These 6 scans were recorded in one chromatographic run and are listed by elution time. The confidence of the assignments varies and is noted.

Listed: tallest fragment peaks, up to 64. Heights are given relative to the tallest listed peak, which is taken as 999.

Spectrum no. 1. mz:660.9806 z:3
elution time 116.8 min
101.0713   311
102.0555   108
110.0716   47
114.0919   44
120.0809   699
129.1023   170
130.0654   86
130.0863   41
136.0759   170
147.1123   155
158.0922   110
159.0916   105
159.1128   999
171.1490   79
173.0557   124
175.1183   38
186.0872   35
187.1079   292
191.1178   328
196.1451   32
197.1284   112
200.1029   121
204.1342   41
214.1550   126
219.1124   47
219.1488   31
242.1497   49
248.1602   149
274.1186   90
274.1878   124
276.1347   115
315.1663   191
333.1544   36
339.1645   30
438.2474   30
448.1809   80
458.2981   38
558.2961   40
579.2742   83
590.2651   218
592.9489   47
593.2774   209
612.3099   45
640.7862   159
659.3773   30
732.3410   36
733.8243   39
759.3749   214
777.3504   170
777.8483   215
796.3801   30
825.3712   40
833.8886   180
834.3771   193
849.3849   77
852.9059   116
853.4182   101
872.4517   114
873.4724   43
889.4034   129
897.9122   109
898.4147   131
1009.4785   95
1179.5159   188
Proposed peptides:
1. SVQLSWTPGDDNNSPITK plus a sodium ion in place of a proton (+21.982 Da), site not determined - 90%
Ion assignments:
| m/z | ion |
|---|---|
| 101.0713 | imm(Q) |
| 129.1023 | y1-H2O |
| 130.0863 | y1-NH3 |
| 147.1123 | y1 |
| 159.0916 | imm(W) |
| 159.1128 | a2 |
| 187.1079 | b2 |
| 248.1602 | y2 |
| 315.1663 | b3 |
| 458.2981 | y4 |
| 590.2651 | y11(2+) |
| 640.7862 | y12(2+) |
| 659.3773 | y6 |
| 733.8243 | y13(2+) |
| 777.3504 | y14(2+) |
| 777.8483 | y14(2+) M+1 |
| 825.3712 | y15-NH3(2+) |
| 833.8886 | y15(2+) |
| 889.4034 | y16-NH3(2+) |
| 897.9122 | y16(2+) |
| 898.4147 | y16(2+) M+1 |
| 1179.5159 | y11 |

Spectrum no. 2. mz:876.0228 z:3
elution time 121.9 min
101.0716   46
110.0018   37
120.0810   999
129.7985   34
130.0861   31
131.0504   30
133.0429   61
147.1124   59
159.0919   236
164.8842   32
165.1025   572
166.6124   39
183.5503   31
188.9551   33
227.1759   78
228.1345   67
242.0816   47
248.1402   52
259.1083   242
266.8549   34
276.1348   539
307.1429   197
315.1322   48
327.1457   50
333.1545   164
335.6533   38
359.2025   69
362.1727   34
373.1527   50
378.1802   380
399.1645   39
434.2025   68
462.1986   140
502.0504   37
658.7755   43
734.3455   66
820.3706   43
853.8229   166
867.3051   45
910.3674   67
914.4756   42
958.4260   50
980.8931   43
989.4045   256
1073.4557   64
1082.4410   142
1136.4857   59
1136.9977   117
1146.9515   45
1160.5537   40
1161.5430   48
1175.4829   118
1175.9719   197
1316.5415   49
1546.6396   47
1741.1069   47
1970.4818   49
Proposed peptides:
1. FQGEWGTIC(cam)DDGWDSHDAAVAC(cam)K picked at isotope +1 - 90%
Modified residues: carbamidomethylation on C9 and carbamidomethylation on C22
Ion assignments:
| m/z | ion |
|---|---|
| 101.0716 | imm(Q) |
| 120.0810 | imm(F) |
| 130.0861 | y1-NH3 |
| 133.0429 | imm(C(cam)) |
| 147.1124 | y1 |
| 159.0919 | imm(W) |
| 248.1402 | a2 |
| 259.1083 | b2-NH3 |
| 276.1348 | b2 |
| 307.1429 | y2 |
| 333.1545 | b3 |
| 378.1802 | y3 |
| 434.2025 | a4 |
| 462.1986 | b4 |
| 658.7755 | y12(2+) |
| 734.3455 | y7 |
| 853.8229 | y15(2+) |
| 910.3674 | y16(2+) |
| 958.4260 | y9 |
| 980.8931 | y18-NH3(2+) |
| 989.4045 | y18(2+) |
| 1073.4557 | y10 |
| 1082.4410 | y19(2+) |
| 1146.9515 | y20(2+) |
| 1175.4829 | y21(2+) |
| 1546.6396 | y14 |

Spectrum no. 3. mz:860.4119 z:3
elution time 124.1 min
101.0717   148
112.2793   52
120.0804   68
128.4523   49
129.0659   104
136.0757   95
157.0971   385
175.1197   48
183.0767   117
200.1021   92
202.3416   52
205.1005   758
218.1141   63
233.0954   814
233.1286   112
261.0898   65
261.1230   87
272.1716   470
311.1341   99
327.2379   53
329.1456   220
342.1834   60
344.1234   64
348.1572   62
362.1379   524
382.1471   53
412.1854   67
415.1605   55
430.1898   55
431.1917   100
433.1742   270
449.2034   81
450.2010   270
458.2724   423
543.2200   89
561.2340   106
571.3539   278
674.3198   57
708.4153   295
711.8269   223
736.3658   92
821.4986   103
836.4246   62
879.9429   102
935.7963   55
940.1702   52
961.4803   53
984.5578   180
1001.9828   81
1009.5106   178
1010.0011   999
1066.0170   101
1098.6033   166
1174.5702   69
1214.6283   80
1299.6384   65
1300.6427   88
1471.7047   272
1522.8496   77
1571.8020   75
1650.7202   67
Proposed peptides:
1. TMEAQPYSTVGNSN(deam)NYLHLSVPR - 65%
2. TMEAQPYSTVGN(deam)SNNYLHLSVPR - 30%
The fragments leave the site open.
Ion assignments, assuming the first:
| m/z | ion |
|---|---|
| 101.0717 | imm(Q) |
| 136.0757 | imm(Y) |
| 157.0971 | VG internal |
| 175.1197 | y1 |
| 200.1021 | AQ internal |
| 205.1005 | a2 |
| 233.0954 | b2 |
| 233.1286 | PY-CO internal |
| 261.0898 | ME internal |
| 261.1230 | PY internal |
| 272.1716 | y2 |
| 311.1341 | EAQ-H2O internal |
| 329.1456 | EAQ internal |
| 344.1234 | b3-H2O |
| 348.1572 | PYS internal |
| 362.1379 | b3 |
| 415.1605 | b4-H2O |
| 433.1742 | b4 |
| 449.2034 | PYST internal |
| 458.2724 | y4 |
| 543.2200 | b5-H2O |
| 561.2340 | b5 |
| 571.3539 | y5 |
| 708.4153 | y6 |
| 736.3658 | y13(2+) |
| 821.4986 | y7 |
| 836.4246 | y15(2+) |
| 879.9429 | y16(2+) |
| 961.4803 | y17(2+) |
| 984.5578 | y8 |
| 1010.0011 | y18(2+) |
| 1098.6033 | y9 |

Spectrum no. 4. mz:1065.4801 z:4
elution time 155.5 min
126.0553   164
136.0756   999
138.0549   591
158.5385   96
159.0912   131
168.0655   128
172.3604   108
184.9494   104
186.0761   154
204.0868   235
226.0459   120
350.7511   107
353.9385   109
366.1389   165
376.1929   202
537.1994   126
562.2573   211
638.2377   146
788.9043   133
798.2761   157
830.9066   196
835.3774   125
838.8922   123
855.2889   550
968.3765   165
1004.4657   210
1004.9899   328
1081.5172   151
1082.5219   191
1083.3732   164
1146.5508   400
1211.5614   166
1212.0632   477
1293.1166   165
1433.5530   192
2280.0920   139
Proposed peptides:
1. TNTFRPTMPEEVTRPSYPGIM(ox)YLQSDFDLGC(cam)TC(cam)DDK picked at isotope +1 - 65%
2. TNTFRPTMPEEVTRPSYP(ox)GIMYLQSDFDLGC(cam)TC(cam)DDK picked at isotope +1 - 20%
3. anything else - 15%
The fragments leave the site open.
Ion assignments, assuming the first:
| m/z | ion |
|---|---|
| 136.0756 | imm(Y) |
| 537.1994 | y4 |
| 638.2377 | y5 |
| 798.2761 | y6 |
| 830.9066 | b14(2+) |
| 855.2889 | y7 |
| 968.3765 | y8 |
| 1004.4657 | b17(2+) |
| 1081.5172 | b19(2+) |
| 1211.5614 | b21(2+) |
| 1212.0632 | b21(2+) M+1 |
| 1293.1166 | b22(2+) |

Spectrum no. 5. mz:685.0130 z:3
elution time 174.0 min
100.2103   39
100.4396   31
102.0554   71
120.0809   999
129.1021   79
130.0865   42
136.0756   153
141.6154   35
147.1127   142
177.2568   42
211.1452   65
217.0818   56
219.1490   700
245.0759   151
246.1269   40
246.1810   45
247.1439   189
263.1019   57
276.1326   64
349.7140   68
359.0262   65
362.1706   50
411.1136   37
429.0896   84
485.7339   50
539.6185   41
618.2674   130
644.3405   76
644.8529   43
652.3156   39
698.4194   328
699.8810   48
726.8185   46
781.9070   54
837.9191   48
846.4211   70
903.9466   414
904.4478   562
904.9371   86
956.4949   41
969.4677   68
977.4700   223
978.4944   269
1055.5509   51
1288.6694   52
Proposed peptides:
1. VFDEFQPLVEEPQNLVK with a sodium ion in place of a proton (+21.982 Da); the site is not settled - 90%
Ion assignments:
| m/z | ion |
|---|---|
| 102.0554 | imm(E) |
| 120.0809 | imm(F) |
| 129.1021 | y1-H2O |
| 130.0865 | y1-NH3 |
| 147.1127 | y1 |
| 211.1452 | PL internal |
| 217.0818 | DE-CO internal |
| 219.1490 | a2 |
| 245.0759 | DE internal |
| 246.1810 | y2 |
| 247.1439 | b2 |
| 263.1019 | FD internal |
| 276.1326 | FQ internal |
| 349.7140 | y6(2+) |
| 362.1706 | b3 |
| 698.4194 | y6 |
| 781.9070 | y13(2+) |
| 837.9191 | y14-NH3(2+) |
| 903.9466 | y15(2+) |
| 904.4478 | y15(2+) M+1 |
| 977.4700 | y16(2+) |
| 978.4944 | y8 |

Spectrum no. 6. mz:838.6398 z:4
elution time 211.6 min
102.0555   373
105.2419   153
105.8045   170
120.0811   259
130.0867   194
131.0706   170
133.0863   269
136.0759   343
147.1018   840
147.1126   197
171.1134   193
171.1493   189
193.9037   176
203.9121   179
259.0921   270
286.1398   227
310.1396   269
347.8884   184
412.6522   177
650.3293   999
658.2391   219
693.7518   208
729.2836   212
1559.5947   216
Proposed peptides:
1. QPNC(cam)DDPETEEAALVAVDYINQNLPWGYK picked at isotope +2 - 55%
2. anything else - 45%
Ion assignments:
| m/z | ion |
|---|---|
| 102.0555 | imm(E) |
| 130.0867 | y1-NH3 |
| 136.0759 | imm(Y) |
| 147.1126 | y1 |
| 286.1398 | AVD internal |
| 650.3293 | y5 |

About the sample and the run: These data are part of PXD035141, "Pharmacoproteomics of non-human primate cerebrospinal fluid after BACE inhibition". This one is from Macaca mulatta. Experimental condition: material: cerebrospinal fluid. The sample was digested using trypsin. Mass spectrometer: Q Exactive. Fragmentation method: HCD.